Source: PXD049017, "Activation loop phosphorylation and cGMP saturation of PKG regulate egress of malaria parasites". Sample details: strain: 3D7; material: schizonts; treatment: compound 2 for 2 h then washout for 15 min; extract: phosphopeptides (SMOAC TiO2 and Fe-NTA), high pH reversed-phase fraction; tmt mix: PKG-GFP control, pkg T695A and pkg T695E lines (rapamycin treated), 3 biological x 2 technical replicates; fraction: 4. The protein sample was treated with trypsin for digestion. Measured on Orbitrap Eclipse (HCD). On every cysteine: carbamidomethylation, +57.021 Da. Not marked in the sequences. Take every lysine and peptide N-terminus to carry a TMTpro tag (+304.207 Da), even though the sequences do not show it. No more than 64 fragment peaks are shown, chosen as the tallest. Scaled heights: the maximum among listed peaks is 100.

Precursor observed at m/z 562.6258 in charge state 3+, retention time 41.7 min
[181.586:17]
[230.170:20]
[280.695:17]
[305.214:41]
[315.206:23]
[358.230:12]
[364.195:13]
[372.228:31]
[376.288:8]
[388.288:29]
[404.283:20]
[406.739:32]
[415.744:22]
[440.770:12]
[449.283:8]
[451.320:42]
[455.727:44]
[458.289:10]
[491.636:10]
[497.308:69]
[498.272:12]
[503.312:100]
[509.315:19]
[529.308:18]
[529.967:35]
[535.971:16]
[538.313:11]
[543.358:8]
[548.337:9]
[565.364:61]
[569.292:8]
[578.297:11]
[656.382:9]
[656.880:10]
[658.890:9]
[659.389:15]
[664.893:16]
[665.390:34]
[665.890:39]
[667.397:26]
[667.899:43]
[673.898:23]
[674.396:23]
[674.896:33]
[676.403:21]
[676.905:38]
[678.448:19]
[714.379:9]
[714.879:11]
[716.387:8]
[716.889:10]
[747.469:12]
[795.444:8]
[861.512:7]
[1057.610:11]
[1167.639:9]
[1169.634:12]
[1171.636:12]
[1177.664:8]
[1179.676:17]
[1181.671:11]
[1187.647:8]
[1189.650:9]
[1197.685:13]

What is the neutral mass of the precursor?
First m/z − 1.00728, then × 3: 1684.856 Da.

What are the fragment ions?
451.320 (y1), 565.364 (y2), 678.448 (y3), 404.283 (b1), 280.695 (b2²⁺), 364.195 (b3²⁺), 548.337 (y2-NH3), 747.469 (y4-H3PO4), 861.512 (y5-H3PO4), 543.358 (b2-NH3), 315.206 (b3-H3PO4²⁺), 372.228 (b4-H3PO4²⁺), 455.727 (b5-H3PO4²⁺), 569.292 (b7-H3PO4²⁺), 376.288 (a1), 529.967 (parent-H3PO4³⁺), 305.214 (tag ion)

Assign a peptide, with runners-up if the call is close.
VRS[Phospho]NS[Phospho]INK (0.99)

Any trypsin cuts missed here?
1, located after R2.

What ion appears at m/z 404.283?
m/z 404.283 is assigned as b1, that is, the first residue (V), charge 1+.

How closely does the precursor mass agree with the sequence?
Calc. m/z 562.6259, error -0.2 ppm.